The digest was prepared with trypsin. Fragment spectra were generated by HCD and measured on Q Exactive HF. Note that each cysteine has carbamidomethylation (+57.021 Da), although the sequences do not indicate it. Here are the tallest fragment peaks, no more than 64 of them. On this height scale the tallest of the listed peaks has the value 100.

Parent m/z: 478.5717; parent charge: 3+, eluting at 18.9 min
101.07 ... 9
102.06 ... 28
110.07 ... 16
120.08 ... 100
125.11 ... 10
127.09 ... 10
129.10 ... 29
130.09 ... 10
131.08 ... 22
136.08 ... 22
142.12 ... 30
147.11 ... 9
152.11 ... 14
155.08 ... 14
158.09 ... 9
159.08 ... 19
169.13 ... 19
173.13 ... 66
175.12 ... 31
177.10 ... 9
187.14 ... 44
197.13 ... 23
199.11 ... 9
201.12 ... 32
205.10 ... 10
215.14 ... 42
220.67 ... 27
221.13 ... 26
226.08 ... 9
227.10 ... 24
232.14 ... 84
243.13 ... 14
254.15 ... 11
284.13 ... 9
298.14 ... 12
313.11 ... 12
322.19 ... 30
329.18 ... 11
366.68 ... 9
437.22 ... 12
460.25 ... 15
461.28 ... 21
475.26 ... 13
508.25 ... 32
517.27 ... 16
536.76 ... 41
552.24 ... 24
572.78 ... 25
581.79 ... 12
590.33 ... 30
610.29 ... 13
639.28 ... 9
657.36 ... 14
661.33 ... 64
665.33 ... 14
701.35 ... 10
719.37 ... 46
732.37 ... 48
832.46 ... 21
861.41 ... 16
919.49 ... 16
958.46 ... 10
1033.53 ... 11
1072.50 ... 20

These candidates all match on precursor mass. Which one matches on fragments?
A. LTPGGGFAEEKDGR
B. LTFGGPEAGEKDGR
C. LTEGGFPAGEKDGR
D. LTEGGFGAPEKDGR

B, i.e. LTFGGPEAGEKDGR. Matches among the b and y ions: 6 for A, 13 for B, 9 for C and 7 for D.

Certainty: secure, 99%
Ions assigned:
immonium E: 102.06
immonium F: 120.08
int(GP-28): 127.09
int(GP): 155.08
y(1)-17: 158.09
y(1): 175.12
int(FG-28): 177.10
a(2): 187.14
b(2)-18: 197.13
int(PE-28): 199.11
int(FG): 205.10
b(2): 215.14
int(PE): 227.10
y(2): 232.14
int(GPE): 284.13
int(PEA): 298.14
y(7)^2: 366.68
y(4): 475.26
y(10)^2: 508.25
y(11)^2: 536.76
y(12)^2: 610.29
y(6): 661.33
y(7): 732.37
y(8): 861.41
y(9): 958.46
y(11): 1072.50